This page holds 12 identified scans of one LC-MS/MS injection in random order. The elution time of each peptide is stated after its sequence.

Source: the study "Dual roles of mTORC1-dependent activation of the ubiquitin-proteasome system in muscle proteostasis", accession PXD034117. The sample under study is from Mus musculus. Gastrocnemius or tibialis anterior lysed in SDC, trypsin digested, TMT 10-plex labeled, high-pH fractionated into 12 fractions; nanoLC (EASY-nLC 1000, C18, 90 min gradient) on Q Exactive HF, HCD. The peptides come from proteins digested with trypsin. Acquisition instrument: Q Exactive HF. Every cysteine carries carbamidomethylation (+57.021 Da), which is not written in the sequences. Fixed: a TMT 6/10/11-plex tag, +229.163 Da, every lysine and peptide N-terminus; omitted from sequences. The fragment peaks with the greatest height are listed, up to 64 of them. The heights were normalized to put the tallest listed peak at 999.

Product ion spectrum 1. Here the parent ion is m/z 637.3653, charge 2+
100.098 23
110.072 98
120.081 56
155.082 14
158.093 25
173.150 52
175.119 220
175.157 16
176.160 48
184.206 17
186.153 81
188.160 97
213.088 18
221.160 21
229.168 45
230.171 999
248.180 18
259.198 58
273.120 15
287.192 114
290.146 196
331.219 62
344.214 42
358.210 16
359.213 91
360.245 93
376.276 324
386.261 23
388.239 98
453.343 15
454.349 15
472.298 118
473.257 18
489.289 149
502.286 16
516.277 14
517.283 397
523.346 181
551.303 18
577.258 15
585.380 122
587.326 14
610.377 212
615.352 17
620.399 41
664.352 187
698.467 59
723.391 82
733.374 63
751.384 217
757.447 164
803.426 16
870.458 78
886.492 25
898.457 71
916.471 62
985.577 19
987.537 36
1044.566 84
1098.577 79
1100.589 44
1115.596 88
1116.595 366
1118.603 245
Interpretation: GTEFSFK (confident, 99%)
Assignments: 230.171 is tag ion | 517.283 is b3 | 376.276 is y1 | 751.384 is b5 | 610.377 is y3 | 664.352 is b4 | 523.346 is y2 | 757.447 is y4 | 489.289 is a3 | 287.192 is b1 | 388.239 is b2 | 360.245 is a2 | 723.391 is a5 | 870.458 is a6 | 898.457 is b6 | 733.374 is b5-H2O | 259.198 is a1 | 120.081 is imm. F | 987.537 is y6 | 886.492 is y5
tR = 49.3 min

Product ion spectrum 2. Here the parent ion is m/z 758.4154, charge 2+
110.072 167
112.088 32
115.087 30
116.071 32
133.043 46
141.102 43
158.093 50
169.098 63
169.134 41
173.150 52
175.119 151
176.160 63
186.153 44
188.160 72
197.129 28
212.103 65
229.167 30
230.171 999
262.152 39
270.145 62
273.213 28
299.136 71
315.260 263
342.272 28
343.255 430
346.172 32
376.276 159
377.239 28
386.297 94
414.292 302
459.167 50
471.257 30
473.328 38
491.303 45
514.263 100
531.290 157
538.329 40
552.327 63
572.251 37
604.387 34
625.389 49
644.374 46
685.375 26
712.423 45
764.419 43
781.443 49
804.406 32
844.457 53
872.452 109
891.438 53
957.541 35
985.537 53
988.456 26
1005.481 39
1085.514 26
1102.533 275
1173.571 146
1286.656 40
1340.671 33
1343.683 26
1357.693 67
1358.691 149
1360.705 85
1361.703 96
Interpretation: LAPNSCLPATSR (confident, 99%)
Assignments: 230.171 is tag ion | 343.255 is b1 | 414.292 is b2 | 1102.533 is y10 | 315.260 is a1 | 531.290 is y5 | 175.119 is y1 | 1173.571 is y11 | 872.452 is b6 | 514.263 is y5-NH3 | 386.297 is a2 | 299.136 is internal PNS | 212.103 is internal PN | 169.098 is internal AP | 270.145 is internal PAT | 844.457 is a6 | 985.537 is b7 | 891.438 is y8 | 158.093 is y1-NH3 | 459.167 is internal PNSC | 625.389 is b4 | 133.043 is imm. C(cam) | 644.374 is y6 | 712.423 is b5 | 141.102 is internal AP-CO | 262.152 is y2 | 1005.481 is y9 | 572.251 is internal PNSCL | 957.541 is a7 | 804.406 is y7 | 112.088 is imm. R-NH3 | 346.172 is y3-NH3 | 988.456 is y9-NH3 | 1085.514 is y10-NH3
tR = 38.1 min

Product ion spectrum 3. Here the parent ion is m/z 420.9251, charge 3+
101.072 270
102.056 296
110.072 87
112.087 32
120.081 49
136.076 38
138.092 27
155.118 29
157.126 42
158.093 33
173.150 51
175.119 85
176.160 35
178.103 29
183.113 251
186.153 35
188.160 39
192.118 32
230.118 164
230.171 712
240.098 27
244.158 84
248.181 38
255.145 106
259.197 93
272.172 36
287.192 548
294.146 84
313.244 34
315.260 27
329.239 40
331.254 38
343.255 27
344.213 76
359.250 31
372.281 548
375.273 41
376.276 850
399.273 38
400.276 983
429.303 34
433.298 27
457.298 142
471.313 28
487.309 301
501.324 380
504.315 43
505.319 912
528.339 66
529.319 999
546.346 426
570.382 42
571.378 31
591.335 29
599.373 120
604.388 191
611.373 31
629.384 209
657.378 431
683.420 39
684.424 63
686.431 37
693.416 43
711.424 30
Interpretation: GLEQVEK (confident, 98%)
Assignments: 529.319 is b3 | 400.276 is b2 | 505.319 is y2 | 376.276 is y1 | 230.171 is tag ion | 287.192 is b1 | 372.281 is a2 | 657.378 is b4 | 501.324 is a3 | 487.309 is y2-H2O | 102.056 is imm. E | 101.072 is imm. Q | 629.384 is a4 | 604.388 is y3 | 259.197 is a1 | 244.158 is y2-H2O++ | 359.250 is y1-NH3
tR = 33.7 min

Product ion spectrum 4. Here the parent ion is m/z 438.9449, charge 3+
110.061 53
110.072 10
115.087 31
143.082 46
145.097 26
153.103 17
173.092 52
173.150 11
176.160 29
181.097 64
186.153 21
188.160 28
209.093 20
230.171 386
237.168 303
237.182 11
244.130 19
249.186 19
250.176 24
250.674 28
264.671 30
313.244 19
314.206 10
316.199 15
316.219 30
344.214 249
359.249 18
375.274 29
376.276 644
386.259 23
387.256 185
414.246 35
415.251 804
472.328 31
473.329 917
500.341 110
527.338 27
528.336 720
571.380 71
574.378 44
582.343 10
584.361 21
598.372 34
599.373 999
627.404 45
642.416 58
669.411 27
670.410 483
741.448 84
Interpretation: NALAAATPK (confident, 99%)
Assignments: 599.373 is b4 | 473.329 is y2 | 415.251 is b2 | 528.336 is b3 | 376.276 is y1 | 670.410 is b5 | 230.171 is tag ion | 237.168 is y2++ | 344.214 is b1 | 387.256 is a2 | 500.341 is a3 | 741.448 is b6 | 571.380 is a4 | 642.416 is a5 | 173.092 is internal AT | 143.082 is internal AA | 627.404 is y4-H2O | 574.378 is y3 | 115.087 is internal AA-CO | 316.219 is a1 | 145.097 is internal AT-CO | 244.130 is internal AAT | 359.249 is y1-NH3 | 314.206 is y4-H2O++ | 582.343 is b4-NH3
tR = 34.0 min

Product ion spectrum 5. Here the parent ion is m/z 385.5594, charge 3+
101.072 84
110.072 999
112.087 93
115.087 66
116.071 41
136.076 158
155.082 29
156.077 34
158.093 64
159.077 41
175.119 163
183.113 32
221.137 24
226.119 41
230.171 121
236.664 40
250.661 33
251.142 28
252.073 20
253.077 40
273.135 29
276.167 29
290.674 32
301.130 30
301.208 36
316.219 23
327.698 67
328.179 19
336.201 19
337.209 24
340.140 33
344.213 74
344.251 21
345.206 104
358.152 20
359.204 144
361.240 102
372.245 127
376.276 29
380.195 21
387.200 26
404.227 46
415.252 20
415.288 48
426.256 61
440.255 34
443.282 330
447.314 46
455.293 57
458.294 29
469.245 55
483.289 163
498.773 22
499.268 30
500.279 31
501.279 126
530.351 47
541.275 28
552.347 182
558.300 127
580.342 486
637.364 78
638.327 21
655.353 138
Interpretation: NRPGPQTR (confident, 99%)
Assignments: 580.342 is b3-NH3 | 483.289 is b2-NH3 | 175.119 is y1 | 655.353 is y6 | 558.300 is y5 | 501.279 is y4 | 230.171 is tag ion | 112.087 is imm. R-NH3 | 101.072 is imm. Q | 637.364 is b4-NH3 | 344.213 is b1 | 327.698 is b4++ | 158.093 is y1-NH3 | 404.227 is y3 | 440.255 is b6++ | 250.661 is b2++ | 290.674 is b3-NH3++ | 276.167 is y2 | 251.142 is y4++ | 541.275 is y5-NH3 | 387.200 is y3-NH3 | 316.219 is a1 | 638.327 is y6-NH3 | 380.195 is internal PGPQ | 328.179 is y6++
tR = 13.3 min

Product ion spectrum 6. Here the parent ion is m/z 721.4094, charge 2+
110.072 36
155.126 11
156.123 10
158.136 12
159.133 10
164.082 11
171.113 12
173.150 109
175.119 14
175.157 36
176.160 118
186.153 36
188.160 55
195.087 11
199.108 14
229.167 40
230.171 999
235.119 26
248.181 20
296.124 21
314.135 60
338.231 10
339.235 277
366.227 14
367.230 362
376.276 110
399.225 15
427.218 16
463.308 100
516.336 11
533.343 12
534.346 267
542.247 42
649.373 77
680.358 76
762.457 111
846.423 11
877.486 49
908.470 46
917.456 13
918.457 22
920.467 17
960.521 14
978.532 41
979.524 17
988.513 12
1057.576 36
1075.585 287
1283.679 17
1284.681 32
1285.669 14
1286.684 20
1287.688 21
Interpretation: HPTDLDASK (confident, 99%)
Assignments: 230.171 is tag ion | 367.230 is b1 | 1075.585 is y8 | 339.235 is a1 | 534.346 is y3 | 762.457 is y5 | 376.276 is y1 | 463.308 is y2 | 649.373 is y4 | 680.358 is b4 | 314.135 is internal PTD | 877.486 is y6 | 908.470 is b6 | 542.247 is internal PTDLD | 978.532 is y7 | 1057.576 is y8-H2O | 110.072 is imm. H | 296.124 is internal PTD-H2O | 427.218 is internal PTDL | 960.521 is y7-H2O | 199.108 is internal PT | 171.113 is internal PT-CO | 516.336 is y3-H2O
tR = 23.7 min

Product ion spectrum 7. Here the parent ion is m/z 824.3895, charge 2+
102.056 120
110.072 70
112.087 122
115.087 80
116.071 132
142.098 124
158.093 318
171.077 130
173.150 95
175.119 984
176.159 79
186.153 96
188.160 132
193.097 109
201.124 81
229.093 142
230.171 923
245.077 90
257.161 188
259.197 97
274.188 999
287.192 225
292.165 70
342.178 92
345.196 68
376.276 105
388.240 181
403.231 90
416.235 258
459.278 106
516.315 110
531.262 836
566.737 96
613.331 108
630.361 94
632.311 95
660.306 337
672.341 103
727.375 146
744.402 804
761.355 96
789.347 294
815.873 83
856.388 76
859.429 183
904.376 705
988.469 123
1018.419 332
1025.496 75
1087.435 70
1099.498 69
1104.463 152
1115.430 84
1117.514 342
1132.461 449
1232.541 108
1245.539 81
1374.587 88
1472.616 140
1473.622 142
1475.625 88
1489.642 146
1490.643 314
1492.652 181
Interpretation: GEDEEDNNLEVR (confident, 99%)
Assignments: 274.188 is y2 | 175.119 is y1 | 230.171 is tag ion | 531.262 is b3 | 744.402 is y6 | 904.376 is b6 | 1132.461 is b8 | 1117.514 is y9 | 660.306 is b4 | 1018.419 is b7 | 158.093 is y1-NH3 | 789.347 is b5 | 416.235 is b2 | 287.192 is b1 | 257.161 is y2-NH3 | 859.429 is y7 | 388.240 is a2 | 1104.463 is a8 | 727.375 is y6-NH3 | 229.093 is internal NN | 988.469 is y8 | 112.087 is imm. R-NH3 | 102.056 is imm. E | 516.315 is y4 | 613.331 is y5-NH3 | 1232.541 is y10 | 259.197 is a1 | 761.355 is a5 | 632.311 is a4 | 630.361 is y5 | 342.178 is internal NNL | 245.077 is internal ED | 403.231 is y3 | 1374.587 is b10 | 1115.430 is b8-NH3 | 815.873 is prec-NH3++ | 1245.539 is b9 | 1099.498 is y9-H2O
tR = 28.0 min

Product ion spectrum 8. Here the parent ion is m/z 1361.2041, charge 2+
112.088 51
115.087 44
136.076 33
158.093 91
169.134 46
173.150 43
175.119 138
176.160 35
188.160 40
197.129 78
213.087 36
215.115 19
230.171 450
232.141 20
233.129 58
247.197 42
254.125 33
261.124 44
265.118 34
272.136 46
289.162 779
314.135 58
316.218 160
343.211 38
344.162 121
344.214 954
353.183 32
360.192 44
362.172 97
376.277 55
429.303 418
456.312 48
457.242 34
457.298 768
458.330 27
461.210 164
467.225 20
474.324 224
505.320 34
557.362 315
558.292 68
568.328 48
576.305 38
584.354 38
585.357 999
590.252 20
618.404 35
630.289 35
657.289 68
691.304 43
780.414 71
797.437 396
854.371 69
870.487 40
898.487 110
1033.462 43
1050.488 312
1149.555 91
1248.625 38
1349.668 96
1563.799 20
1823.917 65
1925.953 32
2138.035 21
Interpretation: NLQPDTPYTITVVPVYTEGDGGR (confident, 99%)
Assignments: 585.357 is b3 | 344.214 is b1 | 289.162 is y3 | 457.298 is b2 | 230.171 is tag ion | 429.303 is a2 | 797.437 is b5 | 557.362 is a3 | 1050.488 is y10 | 461.210 is y5 | 316.218 is a1 | 175.119 is y1 | 344.162 is internal TPY-H2O | 898.487 is b6 | 362.172 is internal TPY | 1349.668 is y13 | 158.093 is y1-NH3 | 1149.555 is y11 | 197.129 is internal VP | 780.414 is b5-NH3 | 854.371 is y8 | 1823.917 is y17 | 233.129 is internal PY-CO | 314.135 is internal PDT | 112.088 is imm. R-NH3 | 568.328 is b3-NH3 | 169.134 is internal VP-CO | 272.136 is y3-NH3 | 360.192 is internal PVY | 261.124 is internal PY | 1033.462 is y10-NH3 | 691.304 is y7 | 870.487 is a6 | 1248.625 is y12 | 576.305 is internal PYTIT | 213.087 is internal PD | 265.118 is internal YT | 136.076 is imm. Y | 590.252 is y6 | 1563.799 is y15 | 232.141 is y2 | 215.115 is y2-NH3
tR = 74.5 min

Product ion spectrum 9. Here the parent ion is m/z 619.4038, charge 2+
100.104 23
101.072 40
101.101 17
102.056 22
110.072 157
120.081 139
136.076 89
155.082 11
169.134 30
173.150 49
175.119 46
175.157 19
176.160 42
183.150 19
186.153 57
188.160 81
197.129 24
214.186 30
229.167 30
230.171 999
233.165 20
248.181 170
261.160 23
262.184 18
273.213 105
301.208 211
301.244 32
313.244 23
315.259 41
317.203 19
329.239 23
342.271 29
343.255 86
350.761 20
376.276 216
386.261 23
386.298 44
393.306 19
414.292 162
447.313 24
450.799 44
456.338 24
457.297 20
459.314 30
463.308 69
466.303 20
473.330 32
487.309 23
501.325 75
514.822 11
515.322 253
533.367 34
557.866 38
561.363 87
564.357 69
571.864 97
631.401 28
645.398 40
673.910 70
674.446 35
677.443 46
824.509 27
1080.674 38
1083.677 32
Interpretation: ALFLTSK (confident, 99%)
Assignments: 230.171 is tag ion | 376.276 is y1 | 301.208 is b1 | 414.292 is b2 | 120.081 is imm. F | 273.213 is a1 | 561.363 is b3 | 463.308 is y2 | 564.357 is y3 | 677.443 is y4 | 386.298 is a2 | 674.446 is b4 | 533.367 is a3 | 824.509 is y5
tR = 56.6 min

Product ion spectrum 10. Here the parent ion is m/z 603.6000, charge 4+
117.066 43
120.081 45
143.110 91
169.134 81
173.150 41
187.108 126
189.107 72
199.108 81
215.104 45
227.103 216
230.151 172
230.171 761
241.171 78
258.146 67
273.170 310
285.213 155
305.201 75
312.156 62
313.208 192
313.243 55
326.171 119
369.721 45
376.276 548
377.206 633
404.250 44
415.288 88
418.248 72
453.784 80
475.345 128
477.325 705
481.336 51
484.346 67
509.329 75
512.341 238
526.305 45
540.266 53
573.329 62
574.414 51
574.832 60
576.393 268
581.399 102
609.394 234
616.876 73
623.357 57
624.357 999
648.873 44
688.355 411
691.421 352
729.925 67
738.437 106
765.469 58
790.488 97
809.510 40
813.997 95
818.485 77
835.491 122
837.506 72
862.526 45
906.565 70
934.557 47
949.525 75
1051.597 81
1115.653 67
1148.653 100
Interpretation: M[Oxidation]PVDPPGKPEVVDVTK (probable, 90%)
Assignments: 624.357 is b4-CH4SO | 230.171 is tag ion | 477.325 is y2 | 377.206 is b1 | 376.276 is y1 | 688.355 is b4 | 691.421 is y4 | 576.393 is y3 | 512.341 is internal PGK | 609.394 is internal PPGK | 835.491 is internal PPGKPE | 326.171 is internal PEV | 738.437 is internal PGKPE | 790.488 is y5 | 813.997 is y11++ | 509.329 is b3-CH4SO | 837.506 is internal PGKPEV | 1115.653 is y8 | 312.156 is internal PVD | 573.329 is b3 | 765.469 is y10++ | 540.266 is internal PEVVD | 862.526 is y12++ | 648.873 is b8++
tR = 51.1 min

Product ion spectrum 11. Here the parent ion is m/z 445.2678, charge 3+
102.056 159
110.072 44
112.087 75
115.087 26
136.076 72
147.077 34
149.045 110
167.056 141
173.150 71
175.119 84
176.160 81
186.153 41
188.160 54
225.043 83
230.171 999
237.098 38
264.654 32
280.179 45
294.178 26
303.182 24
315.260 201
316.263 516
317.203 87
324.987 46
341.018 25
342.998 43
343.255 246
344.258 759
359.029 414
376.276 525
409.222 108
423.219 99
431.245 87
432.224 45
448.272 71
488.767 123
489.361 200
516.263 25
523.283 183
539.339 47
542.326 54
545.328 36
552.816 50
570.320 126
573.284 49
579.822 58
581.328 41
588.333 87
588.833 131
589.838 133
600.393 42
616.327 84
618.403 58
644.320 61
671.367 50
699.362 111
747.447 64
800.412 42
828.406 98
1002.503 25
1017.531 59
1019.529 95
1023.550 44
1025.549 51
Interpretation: SNREEIK (confident, 99%)
Assignments: 230.171 is tag ion | 376.276 is y1 | 489.361 is y2 | 102.056 is imm. E | 570.320 is b3-NH3 | 699.362 is b4-NH3 | 423.219 is b5++ | 828.406 is b5-NH3 | 317.203 is b1 | 431.245 is b2 | 112.087 is imm. R-NH3 | 747.447 is y4 | 618.403 is y3 | 600.393 is y3-H2O | 294.178 is b3++
tR = 19.7 min

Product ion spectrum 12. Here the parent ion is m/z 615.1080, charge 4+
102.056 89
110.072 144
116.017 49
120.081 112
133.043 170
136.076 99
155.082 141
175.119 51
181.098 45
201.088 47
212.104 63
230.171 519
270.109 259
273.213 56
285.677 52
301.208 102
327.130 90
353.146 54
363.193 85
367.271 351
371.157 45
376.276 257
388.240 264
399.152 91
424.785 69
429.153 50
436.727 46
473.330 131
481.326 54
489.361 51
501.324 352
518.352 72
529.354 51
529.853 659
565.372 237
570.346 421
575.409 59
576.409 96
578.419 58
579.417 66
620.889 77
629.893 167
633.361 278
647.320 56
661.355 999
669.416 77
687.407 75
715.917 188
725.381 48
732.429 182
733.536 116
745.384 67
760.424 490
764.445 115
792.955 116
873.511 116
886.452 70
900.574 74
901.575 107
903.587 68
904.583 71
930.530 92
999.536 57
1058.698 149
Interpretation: ASLCVLGPGDEAPLDKK (confident, 99%)
Assignments: 661.355 is b4 | 529.853 is y5++ | 230.171 is tag ion | 760.424 is b5 | 501.324 is b3 | 367.271 is y2++ | 633.361 is a4 | 388.240 is b2 | 270.109 is internal PGD | 376.276 is y1 | 565.372 is y6++ | 715.917 is y9++ | 732.429 is a5 | 133.043 is imm. C(cam) | 629.893 is y7++ | 1058.698 is y5 | 155.082 is internal GP | 473.330 is a3 | 873.511 is b6 | 733.536 is y2 | 792.955 is y11++ | 764.445 is y10++ | 301.208 is b1 | 930.530 is b7 | 399.152 is internal PGDE | 327.130 is internal GPGD | 102.056 is imm. E | 620.889 is y7-H2O++ | 687.407 is y8++ | 424.785 is y3++ | 212.104 is internal GPG | 273.213 is a1 | 481.326 is y4++ | 201.088 is internal EA
tR = 61.7 min